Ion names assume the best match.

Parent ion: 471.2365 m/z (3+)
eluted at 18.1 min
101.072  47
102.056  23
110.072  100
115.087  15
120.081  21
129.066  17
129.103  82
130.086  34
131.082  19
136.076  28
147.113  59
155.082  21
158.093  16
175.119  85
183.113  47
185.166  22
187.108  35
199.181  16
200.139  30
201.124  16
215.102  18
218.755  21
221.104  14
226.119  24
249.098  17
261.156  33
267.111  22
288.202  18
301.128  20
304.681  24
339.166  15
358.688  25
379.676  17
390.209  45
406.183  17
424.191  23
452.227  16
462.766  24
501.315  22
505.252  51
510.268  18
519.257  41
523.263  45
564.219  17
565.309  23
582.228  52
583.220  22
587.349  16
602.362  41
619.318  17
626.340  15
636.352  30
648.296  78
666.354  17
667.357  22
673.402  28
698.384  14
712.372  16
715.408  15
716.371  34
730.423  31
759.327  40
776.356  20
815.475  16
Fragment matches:
y1 +R: 175.119
y3 +TN: 390.209
y4 +E: 519.257
y5 +E: 648.296
y6 +Q: 776.356
b2 +AG: 129.066
b5 +AHS: 424.191
b6 +V: 523.263
b7 +I: 636.352
y1-NH3: 158.093
y6-NH3: 759.327
y6-H2O 2+: 379.676
b5-H2O: 406.183
b6-H2O: 505.252
a2: 101.072
imm. E: 102.056
imm. H: 110.072
Putative IDs:
1. AGAHSVIQEETNR (prob. 99%)
Mods: none | Molecular formula: C57H94N20O22 | Theoretical neutral mass: 1410.6852 Da | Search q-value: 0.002 | Observed mass: 1410.688 Da | Order not shown by the fragments: A1-G2, A3-S5, T11-N12

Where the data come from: Protease for the digest: trypsin. Acquired on Q Exactive.